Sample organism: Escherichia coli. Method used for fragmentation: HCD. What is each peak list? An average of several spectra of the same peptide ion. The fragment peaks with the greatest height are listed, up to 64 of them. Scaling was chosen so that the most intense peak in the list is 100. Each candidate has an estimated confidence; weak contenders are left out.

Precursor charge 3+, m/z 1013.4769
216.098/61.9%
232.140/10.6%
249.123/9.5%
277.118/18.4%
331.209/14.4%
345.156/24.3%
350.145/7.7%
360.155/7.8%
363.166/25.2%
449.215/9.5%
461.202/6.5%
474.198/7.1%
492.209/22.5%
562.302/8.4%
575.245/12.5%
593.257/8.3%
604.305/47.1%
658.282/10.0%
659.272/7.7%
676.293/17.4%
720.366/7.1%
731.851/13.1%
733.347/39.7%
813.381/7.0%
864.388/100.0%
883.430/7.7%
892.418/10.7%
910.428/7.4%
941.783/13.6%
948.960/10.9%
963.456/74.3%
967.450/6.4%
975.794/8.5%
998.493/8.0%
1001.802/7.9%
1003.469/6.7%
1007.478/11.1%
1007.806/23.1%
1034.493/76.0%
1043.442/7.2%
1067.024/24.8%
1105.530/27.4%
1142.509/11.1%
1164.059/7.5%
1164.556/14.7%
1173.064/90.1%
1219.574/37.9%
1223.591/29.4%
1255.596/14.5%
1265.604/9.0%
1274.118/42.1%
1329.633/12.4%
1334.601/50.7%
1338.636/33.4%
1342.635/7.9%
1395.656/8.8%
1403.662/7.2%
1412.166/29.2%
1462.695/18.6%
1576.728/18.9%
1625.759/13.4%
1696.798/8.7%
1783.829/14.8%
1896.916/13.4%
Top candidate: NTFETTPDHVLSAYKDNAAVMEGSEVGR, very strong, 99%
PTMs: none
Theoretical neutral mass: 3037.4087 Da
Share of listed intensity explained: 95%
Protein: Phosphoribosylformylglycinamidine synthase (purL, P15254)
Organism: Escherichia coli
Order taken from the database: N1-T2, P7-D8, G23-E25, G27-R28
Labelled peaks: 232.140 y2; 331.209 y3; 604.305 y6; 733.347 y7; 864.388 y8; 963.456 y9; 1034.493 y10; 1105.530 y11; 1219.574 y12; 1334.601 y13; 1462.695 y14; 731.851 y14++; 1625.759 y15; 813.381 y15++; 1696.798 y16; 1783.829 y17; 892.418 y17++; 1896.916 y18; 948.960 y18++; 998.493 y19++; 1067.024 y20++; 1173.064 y22++; 1223.591 y23++; 1274.118 y24++; 1338.636 y25++; 1412.166 y26++; 941.783 y26+++; 216.098 b2; 363.166 b3; 492.209 b4; 593.257 b5; 1043.442 b9; 1142.509 b10; 1255.596 b11; 1342.635 b12; 1576.728 b14; 910.428 b16++; 967.450 b17++; 1164.059 y22-H2O++; 1164.556 y22-NH3++; 1265.604 y24-NH3++; 1329.633 y25-H2O++; 1403.662 y26-NH3++; 345.156 b3-H2O; 474.198 b4-H2O; 575.245 b5-H2O; 676.293 b6-H2O; 1395.656 b13-H2O; 1007.478 parent-H2O+++; 1007.806 parent-NH3+++; 249.123 internal TF; 277.118 internal FE; 350.145 internal PDH; 360.155 internal VME; 449.215 internal PDHV; 562.302 internal PDHVL